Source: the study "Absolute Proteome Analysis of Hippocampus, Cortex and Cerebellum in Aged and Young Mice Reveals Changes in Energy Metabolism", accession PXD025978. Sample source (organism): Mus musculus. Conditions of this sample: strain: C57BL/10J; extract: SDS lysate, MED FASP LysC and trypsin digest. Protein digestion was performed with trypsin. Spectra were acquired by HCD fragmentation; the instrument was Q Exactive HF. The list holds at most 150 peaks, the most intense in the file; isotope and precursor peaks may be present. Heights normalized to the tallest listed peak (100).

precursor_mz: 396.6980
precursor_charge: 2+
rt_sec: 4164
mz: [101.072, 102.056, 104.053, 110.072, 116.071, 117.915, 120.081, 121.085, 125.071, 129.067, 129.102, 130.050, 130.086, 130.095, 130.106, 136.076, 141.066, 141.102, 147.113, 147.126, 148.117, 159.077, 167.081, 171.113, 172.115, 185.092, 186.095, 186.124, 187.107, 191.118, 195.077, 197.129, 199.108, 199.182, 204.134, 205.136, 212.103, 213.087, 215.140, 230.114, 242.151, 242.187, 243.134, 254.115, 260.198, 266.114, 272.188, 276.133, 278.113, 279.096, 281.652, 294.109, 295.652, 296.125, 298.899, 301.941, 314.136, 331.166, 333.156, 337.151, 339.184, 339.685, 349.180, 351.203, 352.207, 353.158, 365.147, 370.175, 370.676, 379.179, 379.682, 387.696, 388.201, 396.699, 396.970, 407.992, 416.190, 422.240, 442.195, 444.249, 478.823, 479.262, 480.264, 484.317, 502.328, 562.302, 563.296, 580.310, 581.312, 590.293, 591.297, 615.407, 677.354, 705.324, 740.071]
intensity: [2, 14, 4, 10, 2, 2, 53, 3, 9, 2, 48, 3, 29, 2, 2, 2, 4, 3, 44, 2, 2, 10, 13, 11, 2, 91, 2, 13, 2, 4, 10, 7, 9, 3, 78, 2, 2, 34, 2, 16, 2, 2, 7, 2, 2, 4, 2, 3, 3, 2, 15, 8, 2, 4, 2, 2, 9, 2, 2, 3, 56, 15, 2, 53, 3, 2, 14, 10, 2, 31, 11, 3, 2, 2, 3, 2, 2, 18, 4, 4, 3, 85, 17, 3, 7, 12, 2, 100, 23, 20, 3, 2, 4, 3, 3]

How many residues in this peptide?
Peptide length = 8 residues.

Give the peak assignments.
147.113 [y1], 204.134 [y2], 351.203 [y3], 422.240 [y4], 479.262 [y5], 580.310 [y6], 339.184 [y7++], 213.087 [b2], 314.136 [b3], 442.195 [b5], 129.102 [y1-H2O], 130.086 [y1-NH3], 186.124 [y2-H2O], 187.107 [y2-NH3], 562.302 [y6-H2O], 281.652 [y6-H2O++], 195.077 [b2-H2O], 296.125 [b3-H2O], 185.092 [a2], 387.696 [precursor-H2O++], 396.699 [precursor++], 101.072 [int GA-CO], 129.067 [int GA], 141.066 [int TG-H2O], 159.077 [int TG], 171.113 [int PT-CO], 199.108 [int PT], 212.103 [int TGA-H2O], 230.114 [int TGA], 276.133 [int GAF], 333.156 [int GAFG], 120.081 [imm(F)], 121.085 [imm(F) isotope], 148.117 [y1 isotope], 172.115 [int PT-CO isotope], 186.095 [a2 isotope], 205.136 [y2 isotope], 339.685 [y7++ isotope], 352.207 [y3 isotope], 388.201 [precursor-H2O++ isotope], 480.264 [y5 isotope], 581.312 [y6 isotope]

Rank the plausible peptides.
- DPTGAFGK (confident, 99%)

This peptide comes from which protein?
Peroxiredoxin-5, mitochondrial (Prdx5, P99029), residues 148 to 155.

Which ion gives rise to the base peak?
That peak, m/z 580.310, is y6: the last 6 residues (TGAFGK), charge 1+.

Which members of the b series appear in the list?
b2, b3 and b5.